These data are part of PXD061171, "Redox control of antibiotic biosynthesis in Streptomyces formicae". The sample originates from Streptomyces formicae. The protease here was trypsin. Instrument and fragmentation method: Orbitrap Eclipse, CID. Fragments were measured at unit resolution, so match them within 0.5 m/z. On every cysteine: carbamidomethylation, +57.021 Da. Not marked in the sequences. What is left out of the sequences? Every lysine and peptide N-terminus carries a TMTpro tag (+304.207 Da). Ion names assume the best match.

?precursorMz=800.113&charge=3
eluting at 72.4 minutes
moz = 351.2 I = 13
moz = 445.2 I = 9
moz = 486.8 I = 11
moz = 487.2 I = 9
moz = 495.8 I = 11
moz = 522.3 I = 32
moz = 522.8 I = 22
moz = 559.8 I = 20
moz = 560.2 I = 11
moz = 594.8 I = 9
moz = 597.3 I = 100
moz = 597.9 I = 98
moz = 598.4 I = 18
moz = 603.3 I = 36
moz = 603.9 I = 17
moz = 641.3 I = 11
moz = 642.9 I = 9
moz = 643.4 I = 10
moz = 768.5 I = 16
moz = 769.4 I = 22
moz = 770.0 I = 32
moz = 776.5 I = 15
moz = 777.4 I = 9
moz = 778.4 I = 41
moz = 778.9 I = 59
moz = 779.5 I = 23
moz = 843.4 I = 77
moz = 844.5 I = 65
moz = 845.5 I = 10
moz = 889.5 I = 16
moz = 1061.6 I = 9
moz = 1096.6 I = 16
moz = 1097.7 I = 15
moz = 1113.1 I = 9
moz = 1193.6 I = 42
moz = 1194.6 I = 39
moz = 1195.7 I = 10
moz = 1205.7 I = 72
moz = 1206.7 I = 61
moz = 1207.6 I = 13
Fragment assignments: y8 (843.4); y11 +PGV (1096.6); y12 +P (1193.6); y12 2+ (597.3); y13 2+ +S (641.3); b5 (776.5); b6 +I (889.5); b6 2+ (445.2); b7 2+ +T (495.8); b8 +A (1061.6); b9 2+ +G (559.8); b10 +S (1205.7); b10 2+ (603.3); b14 2+ (778.9); b21 2+ (1113.1); b11-H2O 2+ (642.9); b14-H2O 2+ (769.4); b5 isotope (777.4); y12 isotope (1194.6); b10 isotope (1206.7)
Best candidate: GDTVVITAGSPPGVPGSTNLVR (90%)
Calculated monoisotopic mass: 2397.3188 Da
Intensity explained: 57%
Cleavages seen: 9 of 21
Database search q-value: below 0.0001
Source protein: Pyruvate kinase (KY5_1972c, A0A291Q5B4)
Position in protein: 446-467
Observed mass: 2397.317 Da